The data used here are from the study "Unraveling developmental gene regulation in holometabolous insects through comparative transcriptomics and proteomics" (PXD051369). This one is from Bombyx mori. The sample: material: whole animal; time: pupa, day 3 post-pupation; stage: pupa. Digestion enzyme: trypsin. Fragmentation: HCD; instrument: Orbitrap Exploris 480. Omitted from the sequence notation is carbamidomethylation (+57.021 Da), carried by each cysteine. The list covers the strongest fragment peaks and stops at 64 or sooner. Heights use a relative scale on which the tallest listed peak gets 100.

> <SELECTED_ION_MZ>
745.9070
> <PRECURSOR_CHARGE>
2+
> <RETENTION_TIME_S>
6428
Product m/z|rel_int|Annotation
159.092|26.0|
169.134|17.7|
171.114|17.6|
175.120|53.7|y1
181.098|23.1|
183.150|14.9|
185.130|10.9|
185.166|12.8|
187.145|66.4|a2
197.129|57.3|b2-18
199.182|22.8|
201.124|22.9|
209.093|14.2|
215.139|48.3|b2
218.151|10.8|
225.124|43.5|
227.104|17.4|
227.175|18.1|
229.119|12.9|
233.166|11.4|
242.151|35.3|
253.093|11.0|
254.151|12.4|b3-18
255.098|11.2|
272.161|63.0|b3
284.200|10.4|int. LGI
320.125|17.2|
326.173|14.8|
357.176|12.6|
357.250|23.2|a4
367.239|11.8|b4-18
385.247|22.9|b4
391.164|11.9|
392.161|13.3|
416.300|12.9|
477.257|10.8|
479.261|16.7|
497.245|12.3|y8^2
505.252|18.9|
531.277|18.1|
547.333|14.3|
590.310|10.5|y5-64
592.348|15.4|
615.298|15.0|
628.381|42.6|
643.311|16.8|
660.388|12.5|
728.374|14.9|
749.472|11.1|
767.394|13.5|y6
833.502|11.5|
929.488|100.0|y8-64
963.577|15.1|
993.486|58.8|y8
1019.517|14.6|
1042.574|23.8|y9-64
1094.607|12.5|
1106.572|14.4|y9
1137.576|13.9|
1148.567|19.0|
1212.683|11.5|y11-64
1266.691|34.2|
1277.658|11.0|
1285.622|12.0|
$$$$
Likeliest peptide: TLGILPEIGFQM[+15.9949]R, high, 99%
PTMs: oxidation on M12 | Calculated monoisotopic mass: 1489.7963 Da | Cleavages seen: 6 of 12 | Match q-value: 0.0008 | Precursor neutral mass: 1489.799 Da | Order not fixed by the main ion series: T1-L2, P6-E7, I8-M12